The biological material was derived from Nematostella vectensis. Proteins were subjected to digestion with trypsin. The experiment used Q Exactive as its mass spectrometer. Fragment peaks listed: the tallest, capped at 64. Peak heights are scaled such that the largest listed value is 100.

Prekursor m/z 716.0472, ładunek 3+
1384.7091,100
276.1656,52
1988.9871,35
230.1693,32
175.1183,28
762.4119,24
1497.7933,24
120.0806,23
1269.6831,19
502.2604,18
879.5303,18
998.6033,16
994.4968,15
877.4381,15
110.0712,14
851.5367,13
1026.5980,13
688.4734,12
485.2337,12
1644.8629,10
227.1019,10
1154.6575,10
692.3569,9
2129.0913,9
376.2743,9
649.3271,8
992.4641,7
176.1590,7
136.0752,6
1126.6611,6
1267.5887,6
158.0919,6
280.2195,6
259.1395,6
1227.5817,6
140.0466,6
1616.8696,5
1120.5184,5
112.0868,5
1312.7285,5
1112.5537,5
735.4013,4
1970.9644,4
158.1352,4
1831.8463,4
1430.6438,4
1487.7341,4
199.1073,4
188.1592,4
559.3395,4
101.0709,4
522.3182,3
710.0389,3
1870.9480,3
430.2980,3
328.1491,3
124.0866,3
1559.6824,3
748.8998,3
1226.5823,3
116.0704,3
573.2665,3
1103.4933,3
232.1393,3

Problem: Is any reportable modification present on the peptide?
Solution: Yes, a TMT 6/10/11-plex tag on the N-terminus and a TMT 6/10/11-plex tag on K1.

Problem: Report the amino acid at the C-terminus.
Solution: Arginine (R)

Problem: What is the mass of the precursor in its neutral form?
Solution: From (m/z − 1.00728) × 3 we get 2145.120 Da.

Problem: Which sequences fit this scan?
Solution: (tmt)-K(tmt)EYFQDDLFPETR (confidence 0.99)

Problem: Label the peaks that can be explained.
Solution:
  101.0709 imm(Q)
  112.0868 imm(R-17)
  120.0806 imm(F)
  136.0752 imm(Y)
  158.0919 y1-17
  175.1183 y1
  199.1073 PE-28 internal
  227.1019 PE internal
  230.1693 tag ion
  259.1395 y2-17
  276.1656 y2
  328.1491 PET internal
  485.2337 y4-17
  502.2604 y4
  649.3271 y5
  688.4734 a2
  710.0389 parent-18(3+)
  762.4119 y6
  851.5367 a3
  877.4381 y7
  879.5303 b3
  992.4641 y8
  998.6033 a4
  1026.5980 b4
  1103.4933 y9-17
  1120.5184 y9
  1126.6611 a5
  1154.6575 b5
  1267.5887 y10
  1269.6831 b6
  1384.7091 b7
  1430.6438 y11
  1497.7933 b8
  1559.6824 y12
  1616.8696 a9
  1644.8629 b9
  1870.9480 b11

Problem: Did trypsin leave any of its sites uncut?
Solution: The number of missed sites is 1: after K1.